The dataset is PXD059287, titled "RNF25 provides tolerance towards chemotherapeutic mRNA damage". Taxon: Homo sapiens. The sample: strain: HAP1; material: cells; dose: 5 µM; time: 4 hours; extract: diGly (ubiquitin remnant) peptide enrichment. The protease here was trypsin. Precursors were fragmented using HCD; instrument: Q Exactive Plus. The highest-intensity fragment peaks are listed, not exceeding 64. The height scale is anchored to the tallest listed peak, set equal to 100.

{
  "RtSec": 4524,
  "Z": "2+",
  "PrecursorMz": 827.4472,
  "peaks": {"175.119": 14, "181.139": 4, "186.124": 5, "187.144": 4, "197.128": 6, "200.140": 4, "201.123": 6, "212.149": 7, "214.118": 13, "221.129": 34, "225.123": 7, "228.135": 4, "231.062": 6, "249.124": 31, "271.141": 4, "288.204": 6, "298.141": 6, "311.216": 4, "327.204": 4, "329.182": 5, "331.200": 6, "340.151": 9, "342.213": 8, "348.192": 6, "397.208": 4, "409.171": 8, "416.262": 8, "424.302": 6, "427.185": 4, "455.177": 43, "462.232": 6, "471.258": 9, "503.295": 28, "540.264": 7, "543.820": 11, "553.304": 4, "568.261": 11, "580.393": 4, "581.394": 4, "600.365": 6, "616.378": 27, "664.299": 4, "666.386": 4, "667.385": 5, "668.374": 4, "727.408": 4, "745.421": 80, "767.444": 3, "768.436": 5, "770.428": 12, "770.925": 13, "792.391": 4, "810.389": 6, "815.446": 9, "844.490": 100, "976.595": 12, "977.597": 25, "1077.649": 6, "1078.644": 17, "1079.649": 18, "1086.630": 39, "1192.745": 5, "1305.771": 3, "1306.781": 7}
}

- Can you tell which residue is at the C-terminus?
  R (arginine).

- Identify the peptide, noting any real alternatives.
  [Gln->pyro-Glu]-QLDDLK[GG]VELSQLR (confidence 0.99)

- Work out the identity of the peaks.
  175.119 is y1, 288.204 is y2, 416.262 is y3, 503.295 is y4, 616.378 is y5, 745.421 is y6, 844.490 is y7, 1086.630 is y8, 543.820 is y8^2, 600.365 is y9^2, 225.123 is b2, 340.151 is b3, 455.177 is b4, 568.261 is b5, 727.408 is y6-18, 792.391 is b6-18, 197.128 is a2, 427.185 is a4, 540.264 is a5, 201.123 is int LS, 231.062 is int DD, 329.182 is int LSQ, 342.213 is int K[GG]V, 471.258 is int DLK[GG]